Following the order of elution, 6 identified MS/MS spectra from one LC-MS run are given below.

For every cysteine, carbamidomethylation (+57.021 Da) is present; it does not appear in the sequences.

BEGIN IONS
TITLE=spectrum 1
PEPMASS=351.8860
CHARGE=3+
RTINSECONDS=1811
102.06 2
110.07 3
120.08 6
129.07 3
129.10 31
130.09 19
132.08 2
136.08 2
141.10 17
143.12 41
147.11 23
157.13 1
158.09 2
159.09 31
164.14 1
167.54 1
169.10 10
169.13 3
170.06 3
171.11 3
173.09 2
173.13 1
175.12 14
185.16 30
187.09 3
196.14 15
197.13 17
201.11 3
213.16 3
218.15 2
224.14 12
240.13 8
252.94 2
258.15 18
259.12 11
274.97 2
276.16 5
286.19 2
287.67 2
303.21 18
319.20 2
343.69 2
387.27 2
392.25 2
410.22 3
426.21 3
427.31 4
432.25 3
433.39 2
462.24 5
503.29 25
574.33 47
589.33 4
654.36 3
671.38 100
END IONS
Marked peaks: 102.06 = Imm-E, 141.10 = int PA-CO, 143.12 = int GI-CO, 158.09 = y(1)-NH3, 169.10 = int PA, 171.11 = int GI, 175.12 = y(1), 185.16 = a(2), 213.16 = b(2), 240.13 = int PAA, 258.15 = int EK, 286.19 = y(2)-NH3, 287.67 = y(5)++, 303.21 = y(2), 432.25 = y(3), 503.29 = y(4), 574.33 = y(5), 654.36 = y(6)-NH3, 671.38 = y(6)
Sequences that fit:
* LVGIPAAEKR - 0.99
Modifications: none
Elemental formula: C47H84N14O13

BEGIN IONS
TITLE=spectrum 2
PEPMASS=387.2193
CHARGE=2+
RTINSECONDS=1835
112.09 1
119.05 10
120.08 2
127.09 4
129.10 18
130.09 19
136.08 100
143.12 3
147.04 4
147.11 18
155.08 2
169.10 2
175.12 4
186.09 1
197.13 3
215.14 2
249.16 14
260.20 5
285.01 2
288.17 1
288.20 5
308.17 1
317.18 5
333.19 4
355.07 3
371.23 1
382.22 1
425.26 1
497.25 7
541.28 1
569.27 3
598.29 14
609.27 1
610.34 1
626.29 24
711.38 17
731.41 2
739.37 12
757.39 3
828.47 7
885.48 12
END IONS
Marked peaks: 129.10 = y(1)-H2O, 130.09 = y(1)-NH3, 147.11 = y(1), 333.19 = y(2)
Sequences that fit:
* VNAGVWK - 0.90
Modifications: none
Elemental formula: C36H56N10O9

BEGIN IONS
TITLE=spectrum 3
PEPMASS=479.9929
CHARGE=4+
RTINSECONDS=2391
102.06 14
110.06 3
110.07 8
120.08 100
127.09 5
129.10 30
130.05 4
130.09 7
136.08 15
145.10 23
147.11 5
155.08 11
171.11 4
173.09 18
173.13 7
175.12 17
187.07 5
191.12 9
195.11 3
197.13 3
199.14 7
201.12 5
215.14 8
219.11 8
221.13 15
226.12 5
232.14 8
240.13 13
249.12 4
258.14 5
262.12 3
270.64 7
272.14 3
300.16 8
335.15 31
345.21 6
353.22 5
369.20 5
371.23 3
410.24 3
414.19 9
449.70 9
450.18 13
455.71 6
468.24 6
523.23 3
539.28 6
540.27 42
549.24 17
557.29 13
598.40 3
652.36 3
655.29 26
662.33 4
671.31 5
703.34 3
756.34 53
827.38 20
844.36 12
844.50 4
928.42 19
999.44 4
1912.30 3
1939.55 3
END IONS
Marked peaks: 102.06 = a(1), 110.07 = Imm-H, 120.08 = Imm-F, 145.10 = int AT-CO, 155.08 = int AT-H2O, 171.11 = int LG, 173.09 = int AT, 175.12 = y(1), 187.07 = int GE, 191.12 = int FA-CO, 197.13 = int IT-H2O, 215.14 = int IT, 219.11 = int FA, 221.13 = int TF-CO, 232.14 = y(2), 240.13 = b(2)-H2O, 249.12 = int TF, 258.14 = b(2), 262.12 = y(5)-NH3++, 270.64 = y(5)++, 300.16 = int LGE, 353.22 = b(3)-H2O, 369.20 = y(3), 371.23 = b(3), 410.24 = b(4)-H2O, 414.19 = y(8)++, 455.71 = y(9)-H2O++, 523.23 = y(5)-NH3, 539.28 = b(5)-H2O, 540.27 = y(5), 557.29 = b(5), 652.36 = b(6)-H2O, 655.29 = y(6), 756.34 = y(7), 827.38 = y(8), 928.42 = y(9)
Sequences that fit:
* EKLGEITFATATDGNHGR - 0.99
Modifications: none
Elemental formula: C81H129N25O29
Protein: Diaminopropionate ammonia-lyase (ygeX, A0A0B7GRS5)

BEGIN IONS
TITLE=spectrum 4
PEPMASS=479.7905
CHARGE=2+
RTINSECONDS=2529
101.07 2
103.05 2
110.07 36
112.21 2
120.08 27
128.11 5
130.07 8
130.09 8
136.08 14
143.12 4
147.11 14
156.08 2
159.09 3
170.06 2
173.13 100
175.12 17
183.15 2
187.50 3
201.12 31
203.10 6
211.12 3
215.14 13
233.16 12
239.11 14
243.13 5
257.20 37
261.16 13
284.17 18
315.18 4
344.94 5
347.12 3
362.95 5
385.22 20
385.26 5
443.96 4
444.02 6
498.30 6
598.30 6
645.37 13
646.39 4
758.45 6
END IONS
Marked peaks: 110.07 = Imm-H, 120.08 = Imm-F, 130.09 = y(1)-NH3, 147.11 = y(1), 173.13 = a(2), 201.12 = b(2), 211.12 = int TH-CO, 215.14 = int IT, 233.16 = int LF-CO, 239.11 = int TH, 261.16 = int LF, 284.17 = y(2), 385.22 = y(3), 498.30 = y(4), 645.37 = y(5), 758.45 = y(6)
Sequences that fit:
* SILFITHK - 0.99
Modifications: none
Elemental formula: C46H75N11O11

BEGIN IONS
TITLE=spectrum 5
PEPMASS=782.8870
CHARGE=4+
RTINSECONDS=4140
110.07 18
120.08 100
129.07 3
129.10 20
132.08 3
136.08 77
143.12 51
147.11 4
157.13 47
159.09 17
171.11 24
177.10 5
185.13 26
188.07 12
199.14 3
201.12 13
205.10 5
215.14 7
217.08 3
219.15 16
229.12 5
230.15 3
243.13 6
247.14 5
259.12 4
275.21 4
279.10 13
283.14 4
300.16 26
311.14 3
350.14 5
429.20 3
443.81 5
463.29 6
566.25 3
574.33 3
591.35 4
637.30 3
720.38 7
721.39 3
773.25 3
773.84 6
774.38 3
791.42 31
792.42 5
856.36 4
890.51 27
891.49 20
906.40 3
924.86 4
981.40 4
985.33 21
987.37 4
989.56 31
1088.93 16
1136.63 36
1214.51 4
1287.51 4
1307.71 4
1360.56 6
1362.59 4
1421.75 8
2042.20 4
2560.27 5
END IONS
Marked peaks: 110.07 = Imm-H, 120.08 = Imm-F, 129.10 = y(1)-H2O, 136.08 = Imm-Y, 143.12 = int AV-CO, 147.11 = y(1), 157.13 = a(2), 171.11 = int AV, 177.10 = int GF-CO, 185.13 = b(2), 199.14 = int VV, 201.12 = int DL-CO, 205.10 = int GF, 215.14 = int LE-CO, 219.15 = int VF-CO, 229.12 = int DL, 230.15 = int TK, 243.13 = int LE, 247.14 = int VF, 275.21 = y(2), 279.10 = int YD, 283.14 = int FY-CO, 300.16 = b(3), 311.14 = int FY, 350.14 = int YDA, 463.29 = y(4), 574.33 = y(5)-NH3, 591.35 = y(5), 720.38 = y(6), 791.42 = y(7), 890.51 = y(8), 989.56 = y(9), 1136.63 = y(10), 1421.75 = y(13)
Sequences that fit:
* LADLEAHPENYSGFYDAVFVVAEQSTKK - 0.90
Modifications: none
Elemental formula: C142H210N34O46
Protein: Lipoprotein (FUT82_14450, A0AAE6M8L7)

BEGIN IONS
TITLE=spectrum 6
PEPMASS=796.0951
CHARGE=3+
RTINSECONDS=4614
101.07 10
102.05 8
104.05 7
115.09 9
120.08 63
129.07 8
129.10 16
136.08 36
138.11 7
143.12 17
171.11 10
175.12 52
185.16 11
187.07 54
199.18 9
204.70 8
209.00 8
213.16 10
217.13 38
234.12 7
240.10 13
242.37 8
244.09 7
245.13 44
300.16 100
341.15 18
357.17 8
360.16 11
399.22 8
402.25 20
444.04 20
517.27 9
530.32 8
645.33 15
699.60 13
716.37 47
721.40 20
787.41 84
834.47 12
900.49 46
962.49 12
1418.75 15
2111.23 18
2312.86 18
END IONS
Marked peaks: 101.07 = Imm-Q, 102.05 = Imm-E, 120.08 = Imm-F, 175.12 = y(1), 185.16 = int LV-CO, 187.07 = b(2), 213.16 = int LV, 217.13 = int PF-CO, 244.09 = int QD, 245.13 = int PF, 300.16 = b(3), 360.16 = int DPF, 399.22 = b(4), 402.25 = y(3), 517.27 = y(4), 645.33 = y(5), 716.37 = y(6), 787.41 = y(7), 900.49 = y(8)
Sequences that fit:
* GELVLDPFVGSGTTLLAAQDLNR - 0.90
Modifications: none
Elemental formula: C105H172N28O35

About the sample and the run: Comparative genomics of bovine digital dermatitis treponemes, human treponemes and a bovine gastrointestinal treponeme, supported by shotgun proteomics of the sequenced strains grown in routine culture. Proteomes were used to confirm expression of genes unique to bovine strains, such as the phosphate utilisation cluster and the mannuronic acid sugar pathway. Conditions of this sample: material: cell pellet. The peptides come from proteins digested with trypsin. Instrument used: Q Exactive.